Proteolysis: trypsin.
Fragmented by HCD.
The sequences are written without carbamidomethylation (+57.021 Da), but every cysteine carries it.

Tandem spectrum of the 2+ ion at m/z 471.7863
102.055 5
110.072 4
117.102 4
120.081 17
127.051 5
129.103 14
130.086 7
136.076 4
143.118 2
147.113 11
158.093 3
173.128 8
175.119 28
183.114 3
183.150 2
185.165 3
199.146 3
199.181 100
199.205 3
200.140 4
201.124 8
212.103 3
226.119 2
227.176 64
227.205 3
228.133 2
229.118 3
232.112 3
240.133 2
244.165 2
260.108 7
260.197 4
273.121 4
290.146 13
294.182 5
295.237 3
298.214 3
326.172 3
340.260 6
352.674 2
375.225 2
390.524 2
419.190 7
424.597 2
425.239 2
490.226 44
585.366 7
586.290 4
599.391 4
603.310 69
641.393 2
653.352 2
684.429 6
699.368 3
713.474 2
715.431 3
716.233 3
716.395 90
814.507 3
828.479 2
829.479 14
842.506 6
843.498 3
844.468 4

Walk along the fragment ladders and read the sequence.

The neutral mass of the precursor (m/z 471.7863, 2+) is 941.558 Da.

y ions in order from the C-terminus, measured from water plus a proton (19.018):
y1 175.119: +156.101 = R
y2 290.146: +115.027 = D
y3 419.190: +129.044 = E
y4 490.226: +71.036 = A
y5 603.310: +113.084 = L/I
y6 716.395: +113.085 = L/I
y7 829.479: +113.084 = L/I
Whole peptide (MH+) minus the last y ion: 113.09 = L/I

Series: b; read from: N-terminus; start: a proton (1.007):
b2 227.176: +226.169 = a gap consistent with L/I + L/I
b3 340.260: +113.084 = L/I

Peptide matched to the spectrum: LLILAEDR, computed mass 941.555 Da. Note that the steps do not separate L from I.

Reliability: 0.99
Fragment assignments: a2 = 199.18 | y6 = 716.40 | y5 = 603.31 | b2 = 227.18 | y4 = 490.23 | y1 = 175.12 | y7 = 829.48 | y2 = 290.15 | y3 = 419.19 | b3 = 340.26 | immonium E = 102.06 | y2-NH3 = 273.12 | y5-NH3 = 586.29 | internal ILA = 298.21 | y6-NH3 = 699.37 | y1-NH3 = 158.09